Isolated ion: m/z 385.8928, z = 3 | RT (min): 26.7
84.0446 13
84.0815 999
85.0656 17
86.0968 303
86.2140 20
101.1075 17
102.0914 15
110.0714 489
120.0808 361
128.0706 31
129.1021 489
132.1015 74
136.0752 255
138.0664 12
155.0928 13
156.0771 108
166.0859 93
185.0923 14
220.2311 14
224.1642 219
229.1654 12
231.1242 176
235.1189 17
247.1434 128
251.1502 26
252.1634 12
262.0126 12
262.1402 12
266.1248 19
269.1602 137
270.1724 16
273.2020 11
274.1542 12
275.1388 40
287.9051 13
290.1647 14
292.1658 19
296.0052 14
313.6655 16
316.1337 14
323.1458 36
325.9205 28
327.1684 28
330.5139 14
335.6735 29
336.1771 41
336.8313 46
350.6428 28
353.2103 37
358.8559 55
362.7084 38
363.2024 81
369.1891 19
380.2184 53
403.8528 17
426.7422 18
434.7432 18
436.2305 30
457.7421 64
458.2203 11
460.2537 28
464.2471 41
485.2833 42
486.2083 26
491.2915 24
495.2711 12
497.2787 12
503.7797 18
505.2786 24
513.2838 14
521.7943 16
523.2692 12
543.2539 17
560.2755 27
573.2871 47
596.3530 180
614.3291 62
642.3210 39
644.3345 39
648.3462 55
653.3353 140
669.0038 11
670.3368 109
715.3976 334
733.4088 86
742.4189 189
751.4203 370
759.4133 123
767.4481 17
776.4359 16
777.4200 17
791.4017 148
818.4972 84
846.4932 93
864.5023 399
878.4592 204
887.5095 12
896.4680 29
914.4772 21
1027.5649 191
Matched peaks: 132.10: y1 +L | 269.16: y2 +H | 767.45: y6 | 864.50: y7 +P | 1027.56: y8 +Y | 292.17: b2 +KY | 759.41: b6 | 887.51: b7 +K | 251.15: y2-H2O | 846.49: y7-H2O | 505.28: y8-H2O²⁺ | 274.15: b2-H2O | 275.14: b2-NH3 | 503.78: b8-H2O²⁺ | 101.11: a1 | 369.19: int(PDR) | 596.35: int(PDRVK) | 733.41: int(PDRVKH) | 84.08: imm(K-NH3) | 86.10: imm(L/I) | 110.07: imm(H) | 136.08: imm(Y)
Possible peptides: {"KYPDRVKHL": "very strong, 99%"}
Theoretical neutral mass: 1154.6560 Da | Matched intensity: 43% | Cleavages seen: 6 of 8 | Protein match: (Lyso)-N-acylphosphatidylethanolamine lipase (ABHD4, Q8TB40)

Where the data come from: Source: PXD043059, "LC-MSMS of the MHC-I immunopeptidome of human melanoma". Taxon: Homo sapiens. Sample conditions: extract: MHC class I immunoprecipitated peptides. Data were acquired on peptides that had not been treated with a protease. MS instrument: orbitrap.